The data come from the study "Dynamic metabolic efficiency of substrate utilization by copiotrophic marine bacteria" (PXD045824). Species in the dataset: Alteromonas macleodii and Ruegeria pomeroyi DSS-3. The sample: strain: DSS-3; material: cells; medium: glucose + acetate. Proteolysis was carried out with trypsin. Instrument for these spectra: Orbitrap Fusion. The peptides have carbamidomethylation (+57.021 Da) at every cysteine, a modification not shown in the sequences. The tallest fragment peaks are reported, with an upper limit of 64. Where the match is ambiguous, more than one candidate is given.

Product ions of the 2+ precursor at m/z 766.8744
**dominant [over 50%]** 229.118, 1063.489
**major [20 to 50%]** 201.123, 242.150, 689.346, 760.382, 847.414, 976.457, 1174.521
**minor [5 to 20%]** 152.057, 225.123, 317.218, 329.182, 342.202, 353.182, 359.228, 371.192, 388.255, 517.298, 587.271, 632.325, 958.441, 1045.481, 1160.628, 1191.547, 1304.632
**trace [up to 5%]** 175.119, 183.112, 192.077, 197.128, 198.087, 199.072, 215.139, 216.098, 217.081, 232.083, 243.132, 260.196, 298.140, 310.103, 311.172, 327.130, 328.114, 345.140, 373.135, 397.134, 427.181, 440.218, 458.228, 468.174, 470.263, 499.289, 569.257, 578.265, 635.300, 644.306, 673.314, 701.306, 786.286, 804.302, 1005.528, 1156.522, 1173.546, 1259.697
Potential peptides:
1. VELQSESAGDEAGIK (high, 99%)
PTMs: none; Calculated mass: 1531.7366 Da; Error: -1.5 ppm; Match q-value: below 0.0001; Species: Ruegeria pomeroyi; Neutral mass: 1531.734 Da
Assigned peaks:
229.118 → b2
1063.489 → y11
847.414 → y9
201.123 → a2
689.346 → y7
242.150 → int. LQ
1174.521 → y12-NH3
976.457 → y10
760.382 → y8
388.255 → y4
342.202 → b3
517.298 → y5
1191.547 → y12
225.123 → int. EL-H2O
1304.632 → y13
317.218 → y3
587.271 → y12-H2O^2
1045.481 → y11-H2O
353.182 → int. ELQ-H2O
958.441 → y10-H2O
371.192 → int. ELQ
329.182 → int. LQS
632.325 → y6
216.098 → int. QS
1173.546 → y12-H2O
215.139 → int. EL-CO
327.130 → int. QSE-H2O
199.072 → int. SE-H2O
217.081 → int. SE
243.132 → int. EL
198.087 → int. QS-H2O
311.172 → int. LQS-H2O
373.135 → int. AGDE
260.196 → y2
499.289 → y5-H2O
470.263 → b4
644.306 → y13-NH3^2
345.140 → int. QSE